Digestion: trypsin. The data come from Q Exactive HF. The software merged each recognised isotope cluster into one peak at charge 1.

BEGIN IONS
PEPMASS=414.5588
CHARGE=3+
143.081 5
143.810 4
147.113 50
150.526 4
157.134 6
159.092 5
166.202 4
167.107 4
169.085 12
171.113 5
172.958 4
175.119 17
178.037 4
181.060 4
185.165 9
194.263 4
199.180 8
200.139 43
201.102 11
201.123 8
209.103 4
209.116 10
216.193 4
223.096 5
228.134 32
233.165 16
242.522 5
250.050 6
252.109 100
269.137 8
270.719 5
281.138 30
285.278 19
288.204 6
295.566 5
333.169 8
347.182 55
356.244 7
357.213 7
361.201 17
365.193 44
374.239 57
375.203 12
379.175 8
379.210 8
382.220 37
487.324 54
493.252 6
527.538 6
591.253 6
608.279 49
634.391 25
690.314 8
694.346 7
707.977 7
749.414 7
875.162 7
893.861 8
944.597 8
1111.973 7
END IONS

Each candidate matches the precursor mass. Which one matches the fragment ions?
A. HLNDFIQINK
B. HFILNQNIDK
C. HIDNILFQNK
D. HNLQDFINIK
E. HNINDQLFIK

HNLQDFINIK (D). Per candidate, the matched b and y ions number 3 for A, 1 for B, 1 for C, 9 for D and 4 for E.

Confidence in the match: high
Peaks accounted for: {"252.11": "b2", "374.24": "y3", "347.18": "b3-H2O", "487.32": "y4", "147.11": "y1", "608.28": "b5", "365.19": "b3", "200.14": "internal NL-CO", "228.13": "internal NL", "634.39": "y5", "375.20": "internal FIN", "357.21": "y3-NH3", "749.41": "y6", "591.25": "b5-NH3", "493.25": "b4"}